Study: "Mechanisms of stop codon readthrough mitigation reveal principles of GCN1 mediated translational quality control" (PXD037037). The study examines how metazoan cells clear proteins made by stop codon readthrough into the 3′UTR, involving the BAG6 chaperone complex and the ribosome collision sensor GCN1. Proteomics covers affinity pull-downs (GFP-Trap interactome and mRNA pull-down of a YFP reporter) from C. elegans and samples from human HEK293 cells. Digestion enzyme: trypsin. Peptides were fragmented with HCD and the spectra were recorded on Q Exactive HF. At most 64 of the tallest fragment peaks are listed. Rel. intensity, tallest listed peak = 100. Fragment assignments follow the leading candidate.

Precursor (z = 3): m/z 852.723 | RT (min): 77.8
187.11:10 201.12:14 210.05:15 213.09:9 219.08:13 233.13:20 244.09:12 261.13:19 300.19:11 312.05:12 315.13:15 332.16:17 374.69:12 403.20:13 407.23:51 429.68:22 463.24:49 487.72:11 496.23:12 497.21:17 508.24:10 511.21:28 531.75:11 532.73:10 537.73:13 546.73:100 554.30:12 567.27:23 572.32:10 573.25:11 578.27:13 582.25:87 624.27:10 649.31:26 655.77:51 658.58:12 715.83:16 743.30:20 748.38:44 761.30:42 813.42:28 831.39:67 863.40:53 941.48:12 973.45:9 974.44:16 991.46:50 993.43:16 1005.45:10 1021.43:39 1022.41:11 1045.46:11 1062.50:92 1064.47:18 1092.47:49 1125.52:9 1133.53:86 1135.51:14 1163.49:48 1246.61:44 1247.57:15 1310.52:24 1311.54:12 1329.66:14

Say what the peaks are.
219.08 = int. AM[+15.9949] | 244.09 = int. QD | 261.13 = int. PY | 315.13 = int. AQD | 332.16 = int. PYA | 374.69 = y6^2 | 403.20 = int. PYAA | 429.68 = b8^2 | 463.24 = y3 | 487.72 = y8-17^2 | 496.23 = y8^2 | 511.21 = b9^2 | 531.75 = y9^2 | 537.73 = b10-18^2 | 546.73 = b10^2 | 567.27 = y10^2 | 573.25 = b11-18^2 | 578.27 = y4 | 582.25 = b11^2 | 649.31 = y5 | 655.77 = b12^2 | 743.30 = b7-18 | 748.38 = y6 | 761.30 = b7 | 831.39 = p-64^3 | 863.40 = y7 | 973.45 = y8-18 | 974.44 = y8-17 | 991.46 = y8 | 993.43 = a9 | 1021.43 = b9 | 1045.46 = y9-17 | 1062.50 = y9 | 1092.47 = b10 | 1133.53 = y10 | 1135.51 = a11 | 1163.49 = b11 | 1246.61 = y11 | 1310.52 = b12 | 1329.66 = y12-64

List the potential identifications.
  ADRDESSPYAAM[+15.9949]LAAQDVADRC[+57.0215]K (prob. 99%)

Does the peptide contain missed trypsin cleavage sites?
The number of missed sites is 2: after R3 and R21.

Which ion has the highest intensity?
Assignment for m/z 546.73: b10^2, i.e. the first 10 residues (ADRDESSPYA), charge 2+.

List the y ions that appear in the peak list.
y3, y4, y5, y6, y7, y8, y9, y10 and y11.